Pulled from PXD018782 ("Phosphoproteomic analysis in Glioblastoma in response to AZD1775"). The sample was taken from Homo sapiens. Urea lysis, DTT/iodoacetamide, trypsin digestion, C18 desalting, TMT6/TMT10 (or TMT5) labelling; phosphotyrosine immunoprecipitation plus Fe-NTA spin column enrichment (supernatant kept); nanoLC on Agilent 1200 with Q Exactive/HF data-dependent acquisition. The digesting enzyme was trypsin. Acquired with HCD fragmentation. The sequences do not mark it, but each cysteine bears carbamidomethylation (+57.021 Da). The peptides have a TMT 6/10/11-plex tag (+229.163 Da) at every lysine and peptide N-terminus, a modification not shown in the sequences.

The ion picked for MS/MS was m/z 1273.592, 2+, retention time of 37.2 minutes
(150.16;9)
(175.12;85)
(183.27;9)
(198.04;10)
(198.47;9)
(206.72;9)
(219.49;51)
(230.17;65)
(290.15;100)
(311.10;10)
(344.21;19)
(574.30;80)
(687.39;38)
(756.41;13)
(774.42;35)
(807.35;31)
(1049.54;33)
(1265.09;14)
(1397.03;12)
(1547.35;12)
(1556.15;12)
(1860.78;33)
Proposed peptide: NTEISFQLGEEFDETTADDR - fairly confident
Chemical formula: C105[13C]4H165N26[15N]O43; Calculated mass: 2545.1659 Da; Share of listed intensity explained: 74%; Taxon: Homo sapiens; Measured neutral mass: 2545.169 Da; Order not fixed by the main ion series: T2-E3, F6-Q7, L8-D13, E14-D18
Fragment annotation: {"y2": 290.15, "y1": 175.12, "b3": 574.30, "tag ion": 230.17, "b4": 687.39, "b5": 774.42, "b7": 1049.54, "y7": 807.35, "b1": 344.21, "prec-NH3²⁺": 1265.09, "b5-H2O": 756.41}